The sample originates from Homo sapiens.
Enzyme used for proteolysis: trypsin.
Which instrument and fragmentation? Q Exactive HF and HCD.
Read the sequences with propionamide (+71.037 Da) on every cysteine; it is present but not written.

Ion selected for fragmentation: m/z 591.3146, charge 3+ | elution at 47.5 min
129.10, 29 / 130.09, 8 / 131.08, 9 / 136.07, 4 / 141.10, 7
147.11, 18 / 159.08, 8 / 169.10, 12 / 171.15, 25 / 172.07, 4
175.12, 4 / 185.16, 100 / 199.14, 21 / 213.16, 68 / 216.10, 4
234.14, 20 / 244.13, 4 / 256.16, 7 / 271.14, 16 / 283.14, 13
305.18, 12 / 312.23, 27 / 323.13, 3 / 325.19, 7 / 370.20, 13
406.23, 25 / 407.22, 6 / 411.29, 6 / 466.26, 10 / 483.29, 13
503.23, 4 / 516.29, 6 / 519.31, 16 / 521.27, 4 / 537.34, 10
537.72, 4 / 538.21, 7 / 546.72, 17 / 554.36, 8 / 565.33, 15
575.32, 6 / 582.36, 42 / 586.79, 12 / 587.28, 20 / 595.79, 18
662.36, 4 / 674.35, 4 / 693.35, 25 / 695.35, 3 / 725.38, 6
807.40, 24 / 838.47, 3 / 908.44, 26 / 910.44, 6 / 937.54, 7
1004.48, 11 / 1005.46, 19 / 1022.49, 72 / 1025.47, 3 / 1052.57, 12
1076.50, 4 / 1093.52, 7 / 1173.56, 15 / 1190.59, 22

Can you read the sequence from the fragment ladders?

Precursor record: m/z 591.3146 | charge 3+ | neutral mass 1770.922 Da.

Take water plus a proton (19.018) as the start and read the y series from the C-terminus:
y1 147.11: +128.09 = K
y2 234.14: +87.03 = S
y3 305.18: +71.04 = A
y4 406.23: +101.05 = T
y5 519.31: +113.08 = L/I
y6 693.35: +174.04 = C(+71.04)
y7 807.40: +114.05 = N
y8 908.44: +101.04 = T
y9 1022.49: +114.05 = N
y10 1093.52: +71.03 = A
y11 1190.59: +97.07 = P
Mass difference, last y ion to MH+: 581.34 = an unresolved gap

b series, N-terminal residue first, counted from a proton (1.007):
b2 213.16: +212.15 = a gap, perhaps L/I + V
b3 312.23: +99.07 = V
b4 411.29: +99.06 = V
b6 582.36: +171.07 = a gap, perhaps G + N

From these steps alone: [212.15 Da]VV[171.07 Da]PANTNCLTASK. Read L as L or I.

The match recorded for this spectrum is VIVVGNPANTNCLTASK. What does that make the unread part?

212.15: VI, 212.152 by calculation
171.07: GN, 171.064 by calculation
Total: 1770.930 Da calculated, 1770.922 Da from the precursor.

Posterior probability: 0.99
Interpreted peaks: 129.10 y1-18 | 130.09 y1-17 | 131.08 internal AS-28 | 141.10 internal PA-28 | 147.11 y1 | 159.08 internal AS | 169.10 internal PA | 171.15 internal VV-28 | 172.07 internal GN | 185.16 a2 | 199.14 internal VV | 213.16 b2 | 216.10 internal NT | 234.14 y2 | 256.16 internal VVG | 271.14 internal VGN | 283.14 internal NPA | 305.18 y3 | 312.23 b3 | 370.20 internal VVGN | 406.23 y4 | 411.29 b4 | 503.23 y9-17(2+) | 519.31 y5 | 554.36 a6 | 565.33 b6-17 | 582.36 b6 | 586.79 y11-18(2+) | 587.28 y11-17(2+) | 595.79 y11(2+) | 693.35 y6 | 807.40 y7 | 908.44 y8 | 1004.48 y9-18 | 1005.46 y9-17 | 1022.49 y9 | 1076.50 y10-17 | 1093.52 y10 | 1173.56 y11-17 | 1190.59 y11